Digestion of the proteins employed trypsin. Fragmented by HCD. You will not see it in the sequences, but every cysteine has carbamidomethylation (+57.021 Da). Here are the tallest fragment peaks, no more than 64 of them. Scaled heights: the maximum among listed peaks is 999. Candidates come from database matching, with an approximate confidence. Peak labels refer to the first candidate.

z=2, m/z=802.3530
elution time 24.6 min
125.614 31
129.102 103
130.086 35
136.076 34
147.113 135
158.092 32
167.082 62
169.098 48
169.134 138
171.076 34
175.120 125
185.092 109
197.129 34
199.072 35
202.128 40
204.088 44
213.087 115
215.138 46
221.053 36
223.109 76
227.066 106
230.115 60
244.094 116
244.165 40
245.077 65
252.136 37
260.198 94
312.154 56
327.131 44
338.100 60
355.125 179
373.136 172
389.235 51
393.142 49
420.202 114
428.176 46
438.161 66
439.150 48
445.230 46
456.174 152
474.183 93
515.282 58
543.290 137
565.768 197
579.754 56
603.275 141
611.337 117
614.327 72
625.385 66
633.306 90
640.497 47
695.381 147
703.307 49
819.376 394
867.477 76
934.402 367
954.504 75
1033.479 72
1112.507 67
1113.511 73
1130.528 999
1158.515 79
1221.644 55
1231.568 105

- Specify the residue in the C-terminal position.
  Residue: arginine (R).

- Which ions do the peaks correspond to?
  y1-NH3 at 158.092; internal PV-CO at 169.134; y1 at 175.120; internal PV at 197.129; b2-H2O at 227.066; internal QT at 230.115; internal DQ at 244.094; b2 at 245.077; internal PVD at 312.154; b3-H2O at 355.125; b3 at 373.136; y3 at 420.202; b4-H2O at 456.174; b4 at 474.183; y10++ at 565.768; y5 at 633.306; y7 at 819.376; y8 at 934.402; y9 at 1033.479; y10-H2O at 1112.507; y10-NH3 at 1113.511; y10 at 1130.528; y11 at 1231.568

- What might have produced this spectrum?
  EDQTPVDGENVNMR
Estimated probability: 99%
Other contenders: none found